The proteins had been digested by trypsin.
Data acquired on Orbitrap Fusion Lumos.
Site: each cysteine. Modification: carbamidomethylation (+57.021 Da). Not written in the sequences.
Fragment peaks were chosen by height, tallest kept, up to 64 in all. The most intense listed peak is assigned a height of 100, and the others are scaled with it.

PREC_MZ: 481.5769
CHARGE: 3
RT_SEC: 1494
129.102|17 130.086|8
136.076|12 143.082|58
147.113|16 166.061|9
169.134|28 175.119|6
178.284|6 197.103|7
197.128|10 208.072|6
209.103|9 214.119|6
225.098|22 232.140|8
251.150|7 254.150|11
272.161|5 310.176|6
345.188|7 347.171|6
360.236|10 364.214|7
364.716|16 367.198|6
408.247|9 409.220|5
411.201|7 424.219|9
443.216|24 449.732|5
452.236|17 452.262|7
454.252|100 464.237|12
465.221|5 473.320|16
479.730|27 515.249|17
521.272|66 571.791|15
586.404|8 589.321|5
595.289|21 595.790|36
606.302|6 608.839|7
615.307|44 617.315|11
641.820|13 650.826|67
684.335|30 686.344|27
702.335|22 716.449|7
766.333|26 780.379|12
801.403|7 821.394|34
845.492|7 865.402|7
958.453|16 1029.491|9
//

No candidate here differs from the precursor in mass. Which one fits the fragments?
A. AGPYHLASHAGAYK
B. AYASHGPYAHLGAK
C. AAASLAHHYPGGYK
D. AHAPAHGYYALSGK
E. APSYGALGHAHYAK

Answer: C
b and y ions with a match: 3 for A, 2 for B, 18 for C, 4 for D and 3 for E.

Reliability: 0.99
Assignments: 147.11 (y1), 310.18 (y2), 367.20 (y3), 424.22 (y4), 521.27 (y5), 684.34 (y6), 821.39 (y7), 411.20 (y7++), 958.45 (y8), 479.73 (y8++), 1029.49 (y9), 515.25 (y9++), 571.79 (y10++), 615.31 (y11++), 650.83 (y12++), 686.34 (y13++), 143.08 (b2), 214.12 (b3), 129.10 (y1-H2O), 130.09 (y1-NH3), 606.30 (y11-H2O++), 641.82 (y12-H2O++), 209.10 (internal AH), 254.15 (internal ASL-H2O), 272.16 (internal ASL), 409.22 (internal SLAH), 136.08 (imm(Y))